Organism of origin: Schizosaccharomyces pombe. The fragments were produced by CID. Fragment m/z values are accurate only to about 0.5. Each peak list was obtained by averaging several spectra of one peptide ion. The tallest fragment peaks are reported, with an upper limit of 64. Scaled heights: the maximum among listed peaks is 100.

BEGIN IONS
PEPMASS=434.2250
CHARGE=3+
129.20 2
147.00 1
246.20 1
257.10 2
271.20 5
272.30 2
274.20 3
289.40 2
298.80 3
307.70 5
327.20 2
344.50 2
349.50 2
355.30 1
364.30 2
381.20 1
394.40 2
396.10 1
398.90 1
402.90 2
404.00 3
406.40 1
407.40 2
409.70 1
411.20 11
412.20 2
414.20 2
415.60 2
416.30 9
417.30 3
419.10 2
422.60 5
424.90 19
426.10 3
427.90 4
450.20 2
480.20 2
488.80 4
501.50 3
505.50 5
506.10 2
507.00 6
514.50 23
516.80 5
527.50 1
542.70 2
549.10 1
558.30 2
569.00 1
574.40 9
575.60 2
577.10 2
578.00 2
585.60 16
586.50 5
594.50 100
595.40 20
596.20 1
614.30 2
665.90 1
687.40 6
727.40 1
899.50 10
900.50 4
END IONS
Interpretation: IC[Carbamidomethyl]KPDLYYTK (secure, 99%)
PTMs: carbamidomethylation on C2; Chemical formula: C60H93N13O17S; Cleavages seen: 6 of 9; Protein match: Vacuolar protein sorting/targeting protein 10 (vps10, O42930); Residues: 167-176; Organism: Schizosaccharomyces pombe; Residues whose order the peaks leave open: P4-D5, Y8-K10
Peaks accounted for:
ion	m/z
y(9)++	594.50
y(8)++	514.50
y(9)-H2O++	585.60
y(3)+	411.20
y(7)+	899.50
y(4)+	574.40
y(5)+	687.40
b(5)++	307.70
y(7)+ isotope	900.50
b(2)+	274.20
b(5)-H2O++	298.80
y(3)+ isotope	412.20
b(6)++	364.30
y(4)+ isotope	575.60